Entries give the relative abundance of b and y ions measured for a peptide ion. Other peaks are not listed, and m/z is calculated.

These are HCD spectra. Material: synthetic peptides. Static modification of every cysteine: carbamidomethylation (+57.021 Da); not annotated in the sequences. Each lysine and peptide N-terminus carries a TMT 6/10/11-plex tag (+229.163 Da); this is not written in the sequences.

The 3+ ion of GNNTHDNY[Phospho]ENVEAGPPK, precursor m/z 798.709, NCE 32
285.694|29% <y3 2+>
376.276|30% <y1>
434.709|11% <b6 2+>
473.328|34% <y2>
491.731|22% <b7 2+>
570.381|61% <y3>
613.245|33% <b8 2+>
616.325|16% <b4>
627.403|100% <y4>
677.767|52% <b9 2+>
698.440|73% <y5>
784.322|70% <b11 2+>
827.482|52% <y6>
848.844|49% <b12 2+>
884.362|25% <b13 2+>
912.873|17% <b14 2+>
926.551|11% <y7>
1468.569|8% <b10>

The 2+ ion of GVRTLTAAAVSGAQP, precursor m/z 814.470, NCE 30
116.071|5% <y1>
244.129|4% <y2>
315.166|1% <y3>
459.220|1% <y5>
500.311|2% <b8 2+>
535.830|7% <b9 2+>
585.364|15% <b10 2+>
628.880|11% <b11 2+>
657.391|18% <b12 2+>
692.909|41% <b13 2+>
756.938|100% <b14 2+>
999.615|2% <b8>
1070.652|4% <b9>
1169.720|7% <b10>
1256.752|3% <b11>
1313.774|2% <b12>
1384.811|9% <b13>
1512.870|2% <b14>

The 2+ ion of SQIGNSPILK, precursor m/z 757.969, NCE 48
317.202|100% <b1>
376.276|54% <y1>
445.261|90% <b2>
489.360|28% <y2>
558.345|17% <b3>
602.444|3% <y3>
615.366|16% <b4>
699.497|12% <y4>
729.409|21% <b5>
816.441|9% <b6>
913.494|1% <b7>
957.593|2% <y7>
1026.578|1% <b8>

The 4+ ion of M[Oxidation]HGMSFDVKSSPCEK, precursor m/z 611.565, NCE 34
257.636|30% <b2 2+>
286.147|78% <b3 2+>
333.178|7% <y3 2+>
351.667|25% <b4 2+>
376.276|62% <y1>
377.206|5% <b1>
381.704|66% <y4 2+>
395.183|34% <b5 2+>
425.221|5% <y5 2+>
503.265|29% <b9 3+>
505.318|41% <y2>
514.265|12% <b2>
526.231|47% <b7 2+>
532.276|13% <b10 3+>
552.301|5% <y10 3+>
561.286|5% <b11 3+>
571.286|14% <b3>
575.765|7% <b8 2+>
581.311|7% <y11 3+>
647.365|34% <y7 2+>
665.349|38% <y3>
696.900|33% <y8 2+>
702.326|7% <b4>
754.413|49% <y9 2+>
762.402|100% <y4>
827.947|26% <y10 2+>
841.426|13% <b11 2+>
849.434|11% <y5>
871.463|30% <y11 2+>
936.466|17% <y6>
936.984|7% <y12 2+>

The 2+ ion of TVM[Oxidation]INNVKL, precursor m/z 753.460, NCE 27
331.218|37% <b1>
430.286|39% <b2>
489.360|35% <y2>
577.322|16% <b3>
588.428|7% <y3>
687.913|100% <b8 2+>
690.406|14% <b4>
702.471|11% <y4>
804.449|7% <b5>
816.514|24% <y5>
918.492|7% <b6>
929.598|10% <y6>
1017.560|10% <b7>
1076.634|15% <y7>
1175.702|9% <y8>

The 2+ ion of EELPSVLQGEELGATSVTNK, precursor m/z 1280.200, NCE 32
359.213|14% <b1>
376.276|20% <y1>
488.255|65% <b2>
490.319|15% <y2>
591.366|36% <y3>
601.339|100% <b3>
690.435|10% <y4>
698.392|7% <b4>
777.467|17% <y5>
785.424|16% <b5>
878.514|18% <y6>
884.493|33% <b6>
949.552|8% <y7>
980.033|8% <y17 2+>
997.577|26% <b7>
1006.573|28% <y8>
1036.575|1% <y18 2+>
1119.657|14% <y9>
1125.635|19% <b8>
1182.657|3% <b9>
1248.700|11% <y10>
1311.699|8% <b10>
1377.742|2% <y11>
1434.764|15% <y12>
1440.742|6% <b11>
1553.826|4% <b12>
1562.822|8% <y13>
1675.906|7% <y14>
1681.885|2% <b14>
1959.060|4% <y17>